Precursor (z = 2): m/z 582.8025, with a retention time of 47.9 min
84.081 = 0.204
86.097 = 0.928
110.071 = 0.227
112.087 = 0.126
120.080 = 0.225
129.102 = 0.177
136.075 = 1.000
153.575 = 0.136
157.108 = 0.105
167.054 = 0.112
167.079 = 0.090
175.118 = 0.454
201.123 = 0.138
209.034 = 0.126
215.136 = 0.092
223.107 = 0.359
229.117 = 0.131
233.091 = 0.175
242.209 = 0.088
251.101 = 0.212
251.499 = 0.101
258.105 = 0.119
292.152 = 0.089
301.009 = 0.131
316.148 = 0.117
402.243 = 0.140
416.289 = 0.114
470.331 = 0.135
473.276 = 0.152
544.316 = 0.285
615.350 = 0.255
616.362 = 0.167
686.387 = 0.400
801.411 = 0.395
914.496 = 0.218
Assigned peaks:
- y1 +R, 175.12
- y4 +AGV, 402.24
- y5 +A, 473.28
- y6 +A, 544.32
- y7 +A, 615.35
- y8 +A, 686.39
- y9 +D, 801.41
- y10 +L, 914.50
- b2 +YS, 251.10
- y1-H2O, 157.11
- b2-H2O, 233.09
- a2, 223.11
- int(SL), 201.12
- int(LD), 229.12
- int(DAA), 258.11
- int(SLD), 316.15
- Imm-L/I, 86.10
- Imm-R-NH3, 112.09
- Imm-Y, 136.08
Call: YSLDAAAAAGVR
Reliability: near certain, 99%
Monoisotopic mass: 1163.5935 Da
Share of listed intensity explained: 72%
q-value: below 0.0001
Measured neutral mass: 1163.590 Da
Residues the ladder does not order: Y1-S2, A9-V11

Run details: The sample derives from Nitrospira moscoviensis. Proteolytic enzyme: trypsin. The experiment used Q Exactive as its mass spectrometer.